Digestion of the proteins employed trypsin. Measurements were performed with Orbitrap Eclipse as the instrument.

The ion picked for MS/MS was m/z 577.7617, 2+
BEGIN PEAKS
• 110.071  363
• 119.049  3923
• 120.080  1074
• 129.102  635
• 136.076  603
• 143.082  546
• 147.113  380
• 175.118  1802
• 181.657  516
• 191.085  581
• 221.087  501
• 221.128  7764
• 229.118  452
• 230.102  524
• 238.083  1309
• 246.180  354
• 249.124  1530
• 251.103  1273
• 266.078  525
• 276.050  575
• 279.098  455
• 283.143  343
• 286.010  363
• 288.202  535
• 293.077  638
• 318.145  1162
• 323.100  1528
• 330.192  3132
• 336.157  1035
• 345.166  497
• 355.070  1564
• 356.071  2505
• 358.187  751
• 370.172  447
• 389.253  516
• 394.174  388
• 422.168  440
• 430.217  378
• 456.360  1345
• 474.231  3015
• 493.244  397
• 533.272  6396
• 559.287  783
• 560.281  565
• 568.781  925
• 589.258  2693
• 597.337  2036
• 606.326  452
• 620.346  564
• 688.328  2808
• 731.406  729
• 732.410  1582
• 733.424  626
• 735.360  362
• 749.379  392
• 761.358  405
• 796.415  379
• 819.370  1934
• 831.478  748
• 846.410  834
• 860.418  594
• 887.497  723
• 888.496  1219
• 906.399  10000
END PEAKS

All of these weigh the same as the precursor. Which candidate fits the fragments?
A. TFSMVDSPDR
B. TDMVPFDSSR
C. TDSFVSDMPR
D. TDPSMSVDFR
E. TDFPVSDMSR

Choice A, TFSMVDSPDR. Matched b and y ions by option: 8 for A, 1 for B, 1 for C, 1 for D and 2 for E.

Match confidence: 0.99
Peak annotations: 120.080 (immonium F), 175.118 (y1), 221.128 (a2), 249.124 (b2), 318.145 (b3-H2O), 336.157 (b3), 370.172 (y3-NH3), 474.231 (y4), 589.258 (y5), 688.328 (y6), 819.370 (y7), 906.399 (y8)